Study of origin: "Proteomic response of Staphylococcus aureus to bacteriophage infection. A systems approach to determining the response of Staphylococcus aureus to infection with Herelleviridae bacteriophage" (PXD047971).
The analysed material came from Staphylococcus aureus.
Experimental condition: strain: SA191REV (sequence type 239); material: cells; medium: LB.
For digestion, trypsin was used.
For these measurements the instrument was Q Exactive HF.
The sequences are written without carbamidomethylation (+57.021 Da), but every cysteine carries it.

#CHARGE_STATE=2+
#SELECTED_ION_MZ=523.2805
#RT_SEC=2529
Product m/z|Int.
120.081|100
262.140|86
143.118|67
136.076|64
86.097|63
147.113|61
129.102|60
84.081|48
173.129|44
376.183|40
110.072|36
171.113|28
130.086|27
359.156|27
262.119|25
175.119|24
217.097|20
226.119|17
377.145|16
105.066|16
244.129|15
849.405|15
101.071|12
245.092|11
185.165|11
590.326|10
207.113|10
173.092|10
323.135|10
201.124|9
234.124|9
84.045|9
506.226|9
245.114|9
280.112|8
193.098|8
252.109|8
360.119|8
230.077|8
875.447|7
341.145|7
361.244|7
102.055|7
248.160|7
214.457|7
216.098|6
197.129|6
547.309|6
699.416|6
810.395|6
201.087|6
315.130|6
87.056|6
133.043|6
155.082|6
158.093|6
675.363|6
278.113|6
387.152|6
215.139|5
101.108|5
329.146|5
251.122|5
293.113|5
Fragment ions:
ion	m/z
a2	143.118
imm. L/I	86.097
y1	147.113
y1-H2O	129.102
imm. K-NH3	84.081
b2	171.113
y1-NH3	130.086
imm. Q	101.071
imm. E-H2O	84.045
y8	875.447
y3	361.244
imm. E	102.055
y2	248.160
y5	547.309
int QAD	315.130
y6	675.363
imm. K	101.108
int AEQ	329.146
Proposed sequence: AVAEQADLTK, high, 99%
Modified residues: none; Precursor mass error: +1.2 ppm; Intensity explained: 36%; Bonds covered: 6 of 9; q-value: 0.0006; Species: Staphylococcus aureus; Neutral mass: 1044.546 Da; Termini: one end was not made by the enzyme; Order not shown by the fragments: A1-V2, A3-E4, A6-D7